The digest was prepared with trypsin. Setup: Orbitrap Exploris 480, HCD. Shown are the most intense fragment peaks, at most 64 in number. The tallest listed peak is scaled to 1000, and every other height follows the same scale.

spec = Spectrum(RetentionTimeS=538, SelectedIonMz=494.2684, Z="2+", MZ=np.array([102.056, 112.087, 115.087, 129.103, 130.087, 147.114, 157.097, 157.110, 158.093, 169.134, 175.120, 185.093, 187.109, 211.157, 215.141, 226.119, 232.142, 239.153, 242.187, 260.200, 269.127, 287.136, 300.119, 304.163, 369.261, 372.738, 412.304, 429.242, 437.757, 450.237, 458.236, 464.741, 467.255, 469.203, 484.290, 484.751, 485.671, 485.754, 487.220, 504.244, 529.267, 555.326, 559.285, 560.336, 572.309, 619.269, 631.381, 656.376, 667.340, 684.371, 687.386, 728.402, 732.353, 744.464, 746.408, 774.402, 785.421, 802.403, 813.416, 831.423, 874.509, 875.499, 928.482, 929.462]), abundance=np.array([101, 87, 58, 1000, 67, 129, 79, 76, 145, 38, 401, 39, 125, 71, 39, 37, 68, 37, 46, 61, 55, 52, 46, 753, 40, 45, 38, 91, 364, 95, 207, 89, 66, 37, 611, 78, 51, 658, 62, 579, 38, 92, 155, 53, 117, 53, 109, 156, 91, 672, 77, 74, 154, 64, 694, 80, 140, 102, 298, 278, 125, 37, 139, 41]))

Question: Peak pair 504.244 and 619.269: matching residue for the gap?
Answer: It works out to 115.025, which fits aspartate (D) (residue mass 115.027).

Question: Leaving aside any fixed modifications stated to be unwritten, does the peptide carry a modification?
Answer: Negative.

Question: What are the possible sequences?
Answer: {"RVLDAEER": "99%"}

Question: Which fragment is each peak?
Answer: 102.056 [immonium E], 112.087 [immonium R-NH3], 157.110 [y1-H2O], 158.093 [y1-NH3], 175.120 [y1], 239.153 [b2-NH3], 287.136 [y2-NH3], 304.163 [y2], 369.261 [b3], 484.290 [b4], 485.754 [p-NH3^2], 487.220 [y4-NH3], 504.244 [y4], 555.326 [b5], 619.269 [y5], 656.376 [a6], 667.340 [b6-NH3], 684.371 [b6], 732.353 [y6], 785.421 [a7], 813.416 [b7], 831.423 [y7]